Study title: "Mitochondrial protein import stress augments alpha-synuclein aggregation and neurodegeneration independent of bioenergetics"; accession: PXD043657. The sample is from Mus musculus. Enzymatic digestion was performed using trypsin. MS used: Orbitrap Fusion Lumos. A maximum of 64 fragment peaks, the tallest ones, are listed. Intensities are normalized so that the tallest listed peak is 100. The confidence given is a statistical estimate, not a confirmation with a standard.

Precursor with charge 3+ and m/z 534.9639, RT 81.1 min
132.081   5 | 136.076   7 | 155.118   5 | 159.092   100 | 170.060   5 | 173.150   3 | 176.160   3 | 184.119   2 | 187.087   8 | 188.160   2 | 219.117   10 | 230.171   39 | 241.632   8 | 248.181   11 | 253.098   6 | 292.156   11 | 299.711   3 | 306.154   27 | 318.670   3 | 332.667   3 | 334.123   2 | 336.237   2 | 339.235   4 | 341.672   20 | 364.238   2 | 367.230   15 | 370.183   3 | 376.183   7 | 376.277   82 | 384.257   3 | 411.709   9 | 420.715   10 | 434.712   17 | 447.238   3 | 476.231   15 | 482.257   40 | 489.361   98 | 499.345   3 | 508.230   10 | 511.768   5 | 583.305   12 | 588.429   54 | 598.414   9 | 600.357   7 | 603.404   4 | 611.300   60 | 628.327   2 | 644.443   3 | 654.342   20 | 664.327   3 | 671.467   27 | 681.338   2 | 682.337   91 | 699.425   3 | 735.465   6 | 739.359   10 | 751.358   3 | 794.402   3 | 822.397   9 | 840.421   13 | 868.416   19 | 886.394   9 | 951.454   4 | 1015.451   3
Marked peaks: 376.28: y(1) +K[TMT6plex], 489.36: y(2) +L, 588.43: y(3) +V, 735.47: y(4) +M[Oxidation], 367.23: b(1) +[TMT6plex]-H, 184.12: b(1)²⁺, 482.26: b(2) +D, 241.63: b(2)²⁺, 611.30: b(3) +E, 306.15: b(3)²⁺, 682.34: b(4) +A, 341.67: b(4)²⁺, 868.42: b(5) +W, 434.71: b(5)²⁺, 1015.45: b(6) +M[Oxidation], 508.23: b(6)²⁺, 671.47: y(4)-CH4SO, 664.33: b(4)-H2O, 332.67: b(4)-H2O²⁺, 951.45: b(6)-CH4SO, 339.24: a(1), 583.31: a(3), 654.34: a(4), 840.42: a(5), 334.12: WM[Oxidation] internal, 159.09: immonium W, 230.17: intact tag
Suggested sequence: [TMT6plex]-HDEAWM[Oxidation]VLK[TMT6plex]
P(correct): 99%
PTMs: a TMT 6/10/11-plex tag on the N-terminus, oxidation on M6 and a TMT 6/10/11-plex tag on K9
Chemical formula: C67[13C]8H117N15[15N]2O19S
Precursor error: +3.6 ppm
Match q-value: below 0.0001
Measured neutral mass: 1601.870 Da
Order not shown by the fragments: none